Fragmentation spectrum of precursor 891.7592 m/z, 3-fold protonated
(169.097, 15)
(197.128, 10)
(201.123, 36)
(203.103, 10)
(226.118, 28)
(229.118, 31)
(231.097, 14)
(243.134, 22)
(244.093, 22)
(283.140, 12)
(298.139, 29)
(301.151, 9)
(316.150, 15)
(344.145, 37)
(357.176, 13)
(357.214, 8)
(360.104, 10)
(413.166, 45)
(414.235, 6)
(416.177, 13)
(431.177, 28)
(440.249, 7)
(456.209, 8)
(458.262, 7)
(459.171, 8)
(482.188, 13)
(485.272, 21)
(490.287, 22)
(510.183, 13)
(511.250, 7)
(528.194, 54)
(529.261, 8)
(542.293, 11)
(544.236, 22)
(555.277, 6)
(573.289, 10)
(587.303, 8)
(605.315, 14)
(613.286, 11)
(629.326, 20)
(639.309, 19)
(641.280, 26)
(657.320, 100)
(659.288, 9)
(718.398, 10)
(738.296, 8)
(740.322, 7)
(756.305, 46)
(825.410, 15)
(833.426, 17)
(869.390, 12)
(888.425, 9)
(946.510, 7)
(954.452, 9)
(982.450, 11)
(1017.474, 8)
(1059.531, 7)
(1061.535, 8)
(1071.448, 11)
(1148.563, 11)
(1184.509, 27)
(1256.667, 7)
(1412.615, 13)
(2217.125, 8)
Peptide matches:
- DGKDGALPAEDDIDLSDIDLDKTEL [confident, 99%]
PTMs: none
Monoisotopic mass: 2672.2552 Da
Precursor error: +0.2 ppm
Cleavages seen: 15 of 24
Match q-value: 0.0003
Organism: Caenorhabditis elegans
Neutral mass: 2672.256 Da
Residues whose order the peaks leave open: D1-K3, G5-A6, P8-A9, I13-D14, K22-L25
Fragment ions: 243.134 y2-18 | 244.093 int(DGA) | 283.140 b3-18 | 298.139 int(PAE) | 301.151 b3 | 316.150 int(DLS) | 344.145 int(DDI) | 357.176 int(DGAL) | 357.214 int(LDK) | 360.104 int(EDD) | 413.166 int(PAED) | 416.177 b4 | 431.177 int(DLSD) | 458.262 int(LDKT) | 459.171 int(DDID) | 490.287 y4 | 528.194 int(PAEDD) | 544.236 b6 | 587.303 y5-18 | 605.315 y5 | 629.326 a7 | 639.309 b7-18 | 641.280 int(PAEDDI) | 657.320 b7 | 718.398 y6 | 825.410 b9 | 833.426 y7 | 946.510 y8 | 954.452 b10 | 1061.535 y9 | 1148.563 y10 | 1184.509 b12 | 1412.615 b14

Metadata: The sample was sourced from Caenorhabditis elegans. Conditions of this sample: strain: syp-4::ha(ie29); gfp::cosa-1(meIs8); genotype: HA-tagged SYP-4, GFP-tagged COSA-1; material: meiotic nuclei from germline; time: young adult (48 hours after L1); medium: peptone-enriched nematode growth medium with E. coli OP50; treatment: bait: anti-HA antibody (SYP-4::HA); extract: anti-HA immunoprecipitation, in-gel digestion. Digestion enzyme: chymotrypsin.